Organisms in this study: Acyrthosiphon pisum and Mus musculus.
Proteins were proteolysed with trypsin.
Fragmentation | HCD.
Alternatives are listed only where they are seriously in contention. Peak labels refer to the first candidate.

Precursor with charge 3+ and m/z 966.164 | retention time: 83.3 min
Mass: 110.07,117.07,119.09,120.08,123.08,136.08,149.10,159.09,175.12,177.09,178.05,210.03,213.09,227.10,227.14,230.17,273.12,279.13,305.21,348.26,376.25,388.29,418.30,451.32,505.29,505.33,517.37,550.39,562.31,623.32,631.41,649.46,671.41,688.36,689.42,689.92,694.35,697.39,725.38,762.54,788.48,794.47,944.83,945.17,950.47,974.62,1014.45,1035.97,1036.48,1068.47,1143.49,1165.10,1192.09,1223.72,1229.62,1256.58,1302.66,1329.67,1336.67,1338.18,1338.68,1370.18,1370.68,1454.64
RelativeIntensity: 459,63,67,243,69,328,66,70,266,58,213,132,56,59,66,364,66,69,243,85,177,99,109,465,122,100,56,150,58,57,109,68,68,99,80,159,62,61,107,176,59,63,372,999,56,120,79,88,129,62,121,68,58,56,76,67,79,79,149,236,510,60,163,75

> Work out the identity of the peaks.
120.08 = Imm-F, 136.08 = Imm-Y, 305.21 = whole tag, 348.26 = a1+, 376.25 = b1+, 451.32 = y1+, 505.29 = b2+, 550.39 = y2+, 562.31 = b3+, 649.46 = y3+, 689.92 = y9++, 697.39 = a4+, 725.38 = b4+, 762.54 = y4+, 944.83 = parent-CH4SO+++, 945.17 = parent-CH4SO+++ isotope, 974.62 = y6+, 1014.45 = b6+, 1143.49 = b7+, 1256.58 = b8+, 1454.64 = b10-CH4SO+

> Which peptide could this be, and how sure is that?
(+304.21)-AEGYC(+57.02)EELM(+15.99)DTFRPDIVVK(+304.21)
Assignment confidence: confident, 99%

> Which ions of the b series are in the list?
b1, b2, b3, b4, b6, b7 and b8.

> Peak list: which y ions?
y1, y2, y3, y4, y6 and y9.

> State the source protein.
F-box only protein 6 (Fbxo6, Q9QZN4, Mus musculus), residues 141 to 159.

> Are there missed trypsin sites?
There are none.